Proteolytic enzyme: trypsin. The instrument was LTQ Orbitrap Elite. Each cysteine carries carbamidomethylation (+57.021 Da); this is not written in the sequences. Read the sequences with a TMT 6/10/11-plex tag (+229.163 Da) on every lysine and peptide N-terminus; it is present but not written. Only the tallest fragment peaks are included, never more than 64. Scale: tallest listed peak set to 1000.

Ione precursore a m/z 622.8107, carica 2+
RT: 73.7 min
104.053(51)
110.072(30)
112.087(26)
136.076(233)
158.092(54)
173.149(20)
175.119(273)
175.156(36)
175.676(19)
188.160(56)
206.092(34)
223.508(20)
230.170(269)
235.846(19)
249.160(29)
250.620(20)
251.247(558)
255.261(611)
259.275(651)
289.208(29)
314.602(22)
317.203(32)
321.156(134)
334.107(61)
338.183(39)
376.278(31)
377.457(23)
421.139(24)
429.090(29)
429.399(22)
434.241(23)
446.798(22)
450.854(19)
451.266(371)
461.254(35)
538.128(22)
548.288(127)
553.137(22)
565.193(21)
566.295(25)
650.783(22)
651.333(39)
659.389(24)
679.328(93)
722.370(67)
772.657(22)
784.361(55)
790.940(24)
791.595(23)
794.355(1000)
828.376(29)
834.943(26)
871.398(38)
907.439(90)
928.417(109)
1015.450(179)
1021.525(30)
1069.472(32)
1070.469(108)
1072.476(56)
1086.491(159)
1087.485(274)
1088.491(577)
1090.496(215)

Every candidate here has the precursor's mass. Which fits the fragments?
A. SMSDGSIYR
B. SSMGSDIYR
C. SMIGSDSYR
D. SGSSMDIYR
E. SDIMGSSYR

D fits best.

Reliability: almost certain, 99%
What each peak is: 104.053 (immonium M), 112.087 (immonium R-NH3), 136.076 (immonium Y), 158.092 (y(1)-NH3), 175.119 (y(1)), 230.170 (whole tag), 289.208 (a(1)), 317.203 (b(1)), 321.156 (y(2)-NH3), 334.107 (internal SMD), 338.183 (y(2)), 421.139 (internal SSMD), 434.241 (y(3)-NH3), 451.266 (y(3)), 461.254 (b(3)), 548.288 (b(4)), 566.295 (y(4)), 651.333 (a(5)), 679.328 (b(5)), 784.361 (y(6)), 794.355 (b(6)), 871.398 (y(7)), 907.439 (b(7)), 928.417 (y(8))